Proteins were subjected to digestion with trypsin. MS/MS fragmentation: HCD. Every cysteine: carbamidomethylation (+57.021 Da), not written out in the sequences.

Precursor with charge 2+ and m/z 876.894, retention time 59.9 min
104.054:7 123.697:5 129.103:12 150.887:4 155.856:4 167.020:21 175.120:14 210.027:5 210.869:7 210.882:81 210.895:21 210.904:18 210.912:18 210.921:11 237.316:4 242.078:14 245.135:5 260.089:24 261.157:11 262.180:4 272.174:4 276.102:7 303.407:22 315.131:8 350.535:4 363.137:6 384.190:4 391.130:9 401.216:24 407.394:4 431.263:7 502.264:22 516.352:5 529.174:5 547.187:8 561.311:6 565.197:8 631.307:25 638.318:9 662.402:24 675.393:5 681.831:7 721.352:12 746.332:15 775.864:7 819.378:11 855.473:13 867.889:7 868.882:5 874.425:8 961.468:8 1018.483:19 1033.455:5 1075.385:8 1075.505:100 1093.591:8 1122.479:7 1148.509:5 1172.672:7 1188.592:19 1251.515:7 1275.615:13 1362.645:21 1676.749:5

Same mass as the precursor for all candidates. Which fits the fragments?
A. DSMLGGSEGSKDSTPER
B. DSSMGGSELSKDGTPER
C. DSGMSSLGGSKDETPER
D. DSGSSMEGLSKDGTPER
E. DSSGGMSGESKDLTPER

Candidate C, DSGMSSLGGSKDETPER. Matched b and y ions by option: 6 for A, 8 for B, 21 for C, 9 for D and 6 for E.

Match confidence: 0.99
Annotated peaks: 1075.505 y10 | 631.307 y5 | 260.089 b3 | 401.216 y3 | 502.264 y4 | 1362.645 y13 | 1018.483 y9 | 1188.592 y11 | 746.332 y6 | 242.078 b3-H2O | 175.120 y1 | 1275.615 y12 | 819.378 y16^2 | 391.130 b4 | 638.318 y12^2 | 565.197 b6 | 547.187 b6-H2O | 961.468 y8 | 874.425 y7 | 867.889 precursor-H2O^2 | 104.054 immonium M | 775.864 y15^2 | 1122.479 b12 | 681.831 y13^2 | 276.102 internal SGM | 1251.515 b13 | 363.137 a4 | 384.190 y3-NH3